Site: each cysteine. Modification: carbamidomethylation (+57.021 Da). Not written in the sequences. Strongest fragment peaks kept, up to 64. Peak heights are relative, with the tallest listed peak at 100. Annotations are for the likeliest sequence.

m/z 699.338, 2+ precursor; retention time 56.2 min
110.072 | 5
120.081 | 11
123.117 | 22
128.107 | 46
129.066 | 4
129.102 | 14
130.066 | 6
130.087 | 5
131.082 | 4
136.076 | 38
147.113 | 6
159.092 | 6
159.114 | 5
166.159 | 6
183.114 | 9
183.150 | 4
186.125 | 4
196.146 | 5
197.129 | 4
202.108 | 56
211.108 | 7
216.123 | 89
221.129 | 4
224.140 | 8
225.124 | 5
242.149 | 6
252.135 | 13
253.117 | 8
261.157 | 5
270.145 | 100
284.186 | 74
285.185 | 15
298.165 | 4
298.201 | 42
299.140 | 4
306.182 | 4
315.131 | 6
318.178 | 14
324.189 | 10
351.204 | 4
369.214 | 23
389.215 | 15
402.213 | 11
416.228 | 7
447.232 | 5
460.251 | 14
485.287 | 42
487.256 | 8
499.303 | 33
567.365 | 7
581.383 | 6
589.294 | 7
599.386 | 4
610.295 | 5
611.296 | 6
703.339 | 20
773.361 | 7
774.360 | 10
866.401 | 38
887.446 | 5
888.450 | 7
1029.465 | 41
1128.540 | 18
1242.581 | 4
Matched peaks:
* 270.15 = b2
* 128.11 = a1
* 1029.47 = y9
* 866.40 = y8
* 136.08 = immonium Y
* 369.21 = b3
* 703.34 = y7
* 1128.54 = y10
* 389.22 = y4
* 129.10 = y1-18
* 460.25 = y5
* 318.18 = y3
* 252.14 = b2-18
* 253.12 = b2-17
* 589.29 = y6
* 315.13 = NEA internal
* 147.11 = y1
* 242.15 = a2
* 261.16 = y2
* 130.09 = y1-17
* 1242.58 = y11
* 351.20 = b3-18
* 129.07 = AG internal
Putative peptide: [Acetyl]-INVYYNEAAGNK (prob. 55%)

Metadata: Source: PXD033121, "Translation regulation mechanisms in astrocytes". Material from Mus musculus was analysed. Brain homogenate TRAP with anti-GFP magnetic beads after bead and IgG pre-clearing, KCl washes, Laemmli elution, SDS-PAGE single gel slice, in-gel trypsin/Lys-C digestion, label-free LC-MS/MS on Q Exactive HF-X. Digestion protease: trypsin. Fragmentation used: HCD.